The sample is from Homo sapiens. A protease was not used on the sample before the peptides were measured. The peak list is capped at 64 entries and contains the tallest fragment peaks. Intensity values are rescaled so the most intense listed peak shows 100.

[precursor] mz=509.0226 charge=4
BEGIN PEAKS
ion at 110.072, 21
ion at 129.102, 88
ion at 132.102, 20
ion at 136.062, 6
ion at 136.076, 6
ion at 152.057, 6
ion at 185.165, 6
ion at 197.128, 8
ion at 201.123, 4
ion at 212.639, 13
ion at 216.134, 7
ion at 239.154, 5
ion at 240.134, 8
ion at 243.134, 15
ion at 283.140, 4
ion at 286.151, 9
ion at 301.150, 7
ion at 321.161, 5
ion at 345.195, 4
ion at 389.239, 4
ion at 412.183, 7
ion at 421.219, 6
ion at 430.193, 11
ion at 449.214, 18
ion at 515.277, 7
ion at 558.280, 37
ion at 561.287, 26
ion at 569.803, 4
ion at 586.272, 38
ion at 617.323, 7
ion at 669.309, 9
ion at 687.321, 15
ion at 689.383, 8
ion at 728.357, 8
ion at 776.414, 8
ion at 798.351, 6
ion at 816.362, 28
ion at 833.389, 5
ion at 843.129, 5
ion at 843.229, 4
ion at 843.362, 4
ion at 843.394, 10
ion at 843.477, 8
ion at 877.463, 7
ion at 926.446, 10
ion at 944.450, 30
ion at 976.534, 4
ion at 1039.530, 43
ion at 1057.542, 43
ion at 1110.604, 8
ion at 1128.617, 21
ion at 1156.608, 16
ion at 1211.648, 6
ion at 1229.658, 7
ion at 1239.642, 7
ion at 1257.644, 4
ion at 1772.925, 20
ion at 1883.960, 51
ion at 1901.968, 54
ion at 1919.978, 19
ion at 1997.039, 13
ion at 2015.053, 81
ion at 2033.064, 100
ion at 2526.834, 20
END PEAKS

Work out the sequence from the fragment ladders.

From precursor m/z 509.0226 and charge 4+, the neutral mass comes to 2032.061 Da.

In the y series, reading runs from the C-terminus and begins at water plus a proton (19.018):
y1 132.102: +113.084 = L/I
y3 389.239: +257.137 = a gap, perhaps E + K, or R + T
y5 561.287: +172.048 = a gap, perhaps D + G
y6 689.383: +128.096 = K
y7 776.414: +87.031 = S
y8 877.463: +101.049 = T
y9 976.534: +99.071 = V
MH+ exceeds the last y ion by 1056.53, corresponding to a gap that this step does not resolve

b ions: N-terminus first, starting mass one proton (1.007):
b2 286.151: +285.144 = a gap, perhaps E + R, or V + W
b3 449.214: +163.063 = Y
b4 586.272: +137.058 = H
b5 687.321: +101.049 = T
b6 816.362: +129.041 = E
b7 944.450: +128.088 = K
b8 1057.542: +113.092 = L/I
b9 1156.608: +99.066 = V
b ion 1772.925: +616.317 = a gap that this step does not resolve
b ion 1901.968: +129.043 = E
Final b -> MH+ less water: 113.09 = L/I

The complement of y 389.239 lies 128.09 from b 1772.925: K

So far the sequence reads <gap 285.144>YHTEKLVTSK<gap 172.048>KEL, with masses in place of the unread parts. L = Leu or Ile.

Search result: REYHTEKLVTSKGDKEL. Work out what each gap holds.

The gap of 285.144 is RE, calculated 285.144.
The gap of 172.048 is GD, calculated 172.048.
The whole peptide comes to 2032.059 Da, against 2032.061 measured.

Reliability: 99%
Assigned peaks:
mz,ion
110.072,imm H
132.102,y1
136.076,imm Y
201.123,int VT
216.134,int SK
243.134,y2-H2O
286.151,b2
301.150,int KGD
345.195,y6²⁺
389.239,y3
421.219,a3
430.193,int GDKE
449.214,b3
558.280,a4
561.287,y5
569.803,b9-H2O²⁺
586.272,b4
669.309,b5-H2O
687.321,b5
689.383,y6
776.414,y7
798.351,b6-H2O
816.362,b6
877.463,y8
926.446,b7-H2O
944.450,b7
976.534,y9
1039.530,b8-H2O
1057.542,b8
1128.617,a9
1156.608,b9
1239.642,b10-H2O
1772.925,b15
1883.960,b16-H2O
1901.968,b16
2033.064,precursor